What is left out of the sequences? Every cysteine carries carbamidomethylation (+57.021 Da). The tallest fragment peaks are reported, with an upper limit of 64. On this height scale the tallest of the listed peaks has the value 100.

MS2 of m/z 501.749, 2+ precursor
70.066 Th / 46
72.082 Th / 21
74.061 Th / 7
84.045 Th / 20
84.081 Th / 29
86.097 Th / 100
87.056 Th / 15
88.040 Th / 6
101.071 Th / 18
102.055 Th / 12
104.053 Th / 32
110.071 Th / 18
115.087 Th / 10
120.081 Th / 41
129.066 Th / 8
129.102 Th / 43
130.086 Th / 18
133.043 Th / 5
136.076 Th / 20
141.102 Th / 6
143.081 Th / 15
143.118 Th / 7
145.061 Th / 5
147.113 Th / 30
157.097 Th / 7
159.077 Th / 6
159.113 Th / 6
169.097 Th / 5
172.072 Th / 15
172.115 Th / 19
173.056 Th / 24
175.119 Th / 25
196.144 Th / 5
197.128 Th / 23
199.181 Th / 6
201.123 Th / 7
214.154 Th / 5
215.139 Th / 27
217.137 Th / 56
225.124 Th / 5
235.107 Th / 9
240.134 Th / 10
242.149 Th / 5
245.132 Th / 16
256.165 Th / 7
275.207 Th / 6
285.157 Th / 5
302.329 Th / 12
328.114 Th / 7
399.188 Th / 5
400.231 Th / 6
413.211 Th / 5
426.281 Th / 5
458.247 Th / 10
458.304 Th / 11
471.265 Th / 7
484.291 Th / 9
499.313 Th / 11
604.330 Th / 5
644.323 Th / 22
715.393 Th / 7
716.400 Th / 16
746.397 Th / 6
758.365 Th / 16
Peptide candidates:
1. MLNPDDVAK (prob. 0.90)
Calculated monoisotopic mass: 1001.4852 Da; Precursor neutral mass: 1001.483 Da; Stretches of unproven order: M1-L2, P4-A8
Peak assignments: {"y1": 147.113, "y6": 644.323, "y7": 758.365, "b2": 245.132, "y1-H2O": 129.102, "y1-NH3": 130.086, "y2-NH3": 201.123, "a2": 217.137, "internal-PDD": 328.114, "immonium P": 70.066, "immonium V": 72.082, "immonium K-NH3": 84.081, "immonium L/I": 86.097, "immonium N": 87.056, "immonium D": 88.040, "immonium M": 104.053}

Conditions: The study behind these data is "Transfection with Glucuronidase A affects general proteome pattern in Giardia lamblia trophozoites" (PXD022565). Sample from Giardia duodenalis assemblage B. The sample: strain: WBC6; material: trophozoites; genotype: wild type (untransfected); medium: modified TYI-S-33. Peptides were produced with trypsin as the protease. Acquisition: HCD on Q Exactive HF.